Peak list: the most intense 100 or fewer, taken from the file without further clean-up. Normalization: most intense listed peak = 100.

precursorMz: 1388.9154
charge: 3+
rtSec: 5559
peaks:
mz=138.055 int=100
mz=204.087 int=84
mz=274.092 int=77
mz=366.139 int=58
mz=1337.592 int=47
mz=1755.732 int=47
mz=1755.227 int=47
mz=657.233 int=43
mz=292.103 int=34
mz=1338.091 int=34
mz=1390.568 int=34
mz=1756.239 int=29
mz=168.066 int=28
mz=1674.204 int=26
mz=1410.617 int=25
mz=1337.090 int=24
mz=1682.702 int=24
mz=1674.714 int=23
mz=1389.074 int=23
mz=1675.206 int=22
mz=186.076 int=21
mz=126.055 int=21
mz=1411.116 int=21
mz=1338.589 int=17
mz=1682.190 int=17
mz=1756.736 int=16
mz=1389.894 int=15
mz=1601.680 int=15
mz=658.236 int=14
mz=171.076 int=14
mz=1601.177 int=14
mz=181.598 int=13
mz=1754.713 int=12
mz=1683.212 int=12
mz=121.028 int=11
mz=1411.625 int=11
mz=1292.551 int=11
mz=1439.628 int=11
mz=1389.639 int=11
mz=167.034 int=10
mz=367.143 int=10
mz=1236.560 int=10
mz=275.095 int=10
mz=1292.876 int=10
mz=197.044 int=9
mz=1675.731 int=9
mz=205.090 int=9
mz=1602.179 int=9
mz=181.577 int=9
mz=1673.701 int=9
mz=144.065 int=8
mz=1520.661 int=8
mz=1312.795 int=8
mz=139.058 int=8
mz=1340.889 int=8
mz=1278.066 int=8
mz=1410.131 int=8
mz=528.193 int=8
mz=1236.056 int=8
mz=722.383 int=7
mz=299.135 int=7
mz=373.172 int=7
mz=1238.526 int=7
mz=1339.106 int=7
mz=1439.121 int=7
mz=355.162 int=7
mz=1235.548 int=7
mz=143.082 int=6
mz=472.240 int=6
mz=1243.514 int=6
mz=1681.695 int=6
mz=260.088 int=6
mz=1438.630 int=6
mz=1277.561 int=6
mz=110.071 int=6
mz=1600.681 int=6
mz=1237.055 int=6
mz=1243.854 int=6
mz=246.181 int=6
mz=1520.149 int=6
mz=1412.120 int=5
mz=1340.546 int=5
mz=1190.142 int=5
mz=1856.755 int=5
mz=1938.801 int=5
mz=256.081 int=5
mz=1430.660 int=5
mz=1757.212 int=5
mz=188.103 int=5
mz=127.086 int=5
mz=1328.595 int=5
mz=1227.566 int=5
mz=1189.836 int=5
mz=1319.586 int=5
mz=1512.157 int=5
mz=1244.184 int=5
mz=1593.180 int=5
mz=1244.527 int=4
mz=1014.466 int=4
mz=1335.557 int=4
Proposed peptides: {"DGSIVIHNLDYSDN(HexNAc3Hex4Fuc1NeuAc1)GTFTC(cam)DVK": 0.90}
Formula: C170H266N32O86S; Calculated mass: 4163.7146 Da; Mass error: +2.4 ppm; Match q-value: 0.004; Source protein: Myelin protein P0 (MPZ, P25189); Residues the ladder does not order: D1-S3, I6-H7, N8-Y11, S12-D20, V21-K22
Labelled peaks:
110.07	imm H
138.06	ox HexNAc fragment
139.06	ox HexNAc fragment M+1
144.07	ox HexNAc fragment
168.07	ox HexNAc-2H2O
186.08	ox HexNAc-H2O
204.09	ox HexNAc
205.09	ox HexNAc M+1
246.18	y2
260.09	b3
274.09	ox NeuAc-H2O
275.10	ox NeuAc-H2O M+1
292.10	ox NeuAc
355.16	b4-H2O
366.14	ox HexHexNAc
367.14	ox HexHexNAc M+1
373.17	b4
472.24	b5
528.19	ox Hex2HexNAc
657.23	ox HexHexNAcNeuAc
658.24	ox HexHexNAcNeuAc M+1
722.38	b7
1235.55	Y0++
1236.06	Y0++ M+1
1236.56	Y0++ M+2
1237.06	Y0++ M+3
1243.51	y11
1244.53	y11 M+1
1337.09	Y1++
1337.59	Y1++ M+1
1338.09	Y1++ M+2
1338.59	Y1++ M+3
1410.13	Y1+Fuc++
1438.63	Y2++
1439.12	Y2++ M+1
1439.63	Y2++ M+2
1600.68	Y4++
1601.18	Y4++ M+1
1601.68	Y4++ M+2
1602.18	Y4++ M+3

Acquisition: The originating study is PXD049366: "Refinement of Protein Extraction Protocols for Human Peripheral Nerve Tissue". The sample under study is from Homo sapiens. Conditions of this sample: material: sural nerve tissue, fresh frozen; extract: 8 M urea, Bioruptor sonication. Digestion protease: trypsin. Acquisition details: instrument Orbitrap Eclipse, fragmentation HCD.